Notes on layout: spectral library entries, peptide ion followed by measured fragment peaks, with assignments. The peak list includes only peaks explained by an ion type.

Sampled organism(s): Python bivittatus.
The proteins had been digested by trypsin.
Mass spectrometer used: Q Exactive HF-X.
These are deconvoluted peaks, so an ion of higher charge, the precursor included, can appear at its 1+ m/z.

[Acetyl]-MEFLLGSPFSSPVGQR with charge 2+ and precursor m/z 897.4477
1. [120.081:167] [F immonium]
2. [146.063:80] [a1]
3. [174.058:270] [b1]
4. [175.119:82] [y1]
5. [199.181:27] [internal LL-CO]
6. [227.175:25] [internal LL]
7. [249.124:37] [internal EF-CO]
8. [261.160:21] [internal FL]
9. [277.119:56] [internal EF]
10. [303.101:988] [b2]
11. [343.173:20] [y3-NH3]
12. [360.199:70] [y3]
13. [422.175:197] [a3]
14. [432.160:28] [b3-H2O]
15. [450.169:944] [b3]
16. [539.295:53] [y5-NH3]
17. [556.320:158] [y5]
18. [563.253:332] [b4]
19. [643.353:88] [y6]
20. [676.337:29] [b5]
21. [730.385:78] [y7]
22. [877.451:44] [y8]
23. [956.502:24] [y9-H2O]
24. [974.505:880] [y9]
25. [1061.537:336] [y10]
26. [1100.550:107] [y11-H2O]
27. [1101.535:28] [y11-NH3]
28. [1118.559:1000] [y11]
29. [1213.630:70] [y12-H2O]
30. [1231.642:419] [y12]
31. [1344.728:87] [y13]
Match probability: 99%

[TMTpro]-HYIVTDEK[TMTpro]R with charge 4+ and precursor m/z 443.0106
1. [110.072:173] [H immonium]
2. [136.076:1000] [Y immonium]
3. [158.092:20] [y1-NH3]
4. [175.119:87] [y1]
5. [221.640:197] [b1^2]
6. [249.160:86] [internal YI-CO]
7. [277.155:27] [internal YI]
8. [305.214:142] [whole tag]
9. [414.278:215] [a1]
10. [577.340:137] [a2]
11. [605.336:355] [b2]
12. [607.421:119] [y2]
13. [690.425:94] [a3]
14. [718.420:64] [b3]
15. [736.463:110] [y3]
16. [851.490:28] [y4]
17. [952.537:166] [y5]
18. [1051.606:417] [y6]
19. [1164.690:244] [y7]
20. [1327.753:108] [y8]
Match probability: 99%